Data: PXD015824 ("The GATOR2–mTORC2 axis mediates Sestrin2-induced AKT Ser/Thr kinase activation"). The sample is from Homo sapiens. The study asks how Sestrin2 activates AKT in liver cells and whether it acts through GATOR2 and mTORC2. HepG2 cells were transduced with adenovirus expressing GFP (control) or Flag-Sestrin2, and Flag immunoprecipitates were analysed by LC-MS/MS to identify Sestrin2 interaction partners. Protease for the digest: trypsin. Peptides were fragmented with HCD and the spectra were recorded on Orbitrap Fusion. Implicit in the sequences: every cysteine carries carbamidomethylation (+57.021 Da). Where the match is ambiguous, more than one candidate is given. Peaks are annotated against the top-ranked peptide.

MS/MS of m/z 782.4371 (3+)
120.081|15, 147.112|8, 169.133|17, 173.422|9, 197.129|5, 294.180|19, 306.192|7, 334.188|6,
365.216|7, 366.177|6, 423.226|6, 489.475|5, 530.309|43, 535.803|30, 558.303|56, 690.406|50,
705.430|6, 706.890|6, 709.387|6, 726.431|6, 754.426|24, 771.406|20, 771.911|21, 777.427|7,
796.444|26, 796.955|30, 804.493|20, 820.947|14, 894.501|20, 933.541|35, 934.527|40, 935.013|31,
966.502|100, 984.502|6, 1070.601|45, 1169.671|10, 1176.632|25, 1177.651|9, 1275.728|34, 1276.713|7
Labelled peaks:
m/z 147.112: y1
m/z 294.180: y2
m/z 365.216: y3
m/z 705.430: y6
m/z 804.493: y7
m/z 933.541: y8
m/z 1070.601: y9
m/z 535.803: y9^2
m/z 1169.671: y10
m/z 690.406: y12^2
m/z 796.444: y14^2
m/z 894.501: y16^2
m/z 558.303: b5
m/z 754.426: b7
m/z 966.502: b9
m/z 1176.632: b11
m/z 1275.728: b12
m/z 706.890: b13^2
m/z 771.406: b14^2
m/z 820.947: b15^2
m/z 197.129: a2
m/z 530.309: a5
m/z 726.431: a7
m/z 334.188: int. PVH
m/z 366.177: int. VHE
m/z 423.226: int. PDPL
m/z 120.081: immonium F
m/z 771.911: b14^2 M+1
Candidate peptides:
#1 [Gln->pyro-Glu]-QIPVHPVPDPLVHEVLNLAFK	0.99
Chemical formula: C112H173N27O28
Monoisotopic mass: 2344.2943 Da
Precursor mass error: -2.1 ppm
Bonds covered: 11 of 20
Taxon: Homo sapiens
Order not shown by the fragments: Q1-H5, P6-V7, P8-D9, P10-L11, L16-L18